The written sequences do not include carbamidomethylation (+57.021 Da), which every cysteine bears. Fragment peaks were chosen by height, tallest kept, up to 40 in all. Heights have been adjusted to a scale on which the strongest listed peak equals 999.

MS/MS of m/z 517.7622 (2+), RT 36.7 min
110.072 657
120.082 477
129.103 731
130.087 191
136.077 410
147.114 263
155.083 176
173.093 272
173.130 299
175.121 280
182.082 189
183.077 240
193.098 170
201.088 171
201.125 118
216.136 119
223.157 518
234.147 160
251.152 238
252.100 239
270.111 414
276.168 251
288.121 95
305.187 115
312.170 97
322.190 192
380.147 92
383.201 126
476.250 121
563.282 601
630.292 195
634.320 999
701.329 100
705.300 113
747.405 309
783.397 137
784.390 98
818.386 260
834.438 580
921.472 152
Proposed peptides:
1. [Acetyl]-ASSLASAETR (prob. 0.85)
Mods: acetylation on the N-terminus; Error: +5.6 ppm; Cleavages seen: 8 of 9; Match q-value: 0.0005; Measured neutral mass: 1033.510 Da; Stretches of unproven order: A7-E8
Assignments:
y1: 175.121
y2: 276.168
y4: 476.250
y5: 563.282
y6: 634.320
y7: 747.405
y8: 834.438
y9: 921.472
b2: 201.088
b3: 288.121
b2-H2O: 183.077
b3-H2O: 270.111
a2: 173.093
int(SL-CO): 173.130
int(SL): 201.125

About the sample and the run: The sample comes from Bombyx mori. The sample was digested using trypsin. Recorded with HCD fragmentation (instrument: Orbitrap Exploris 480).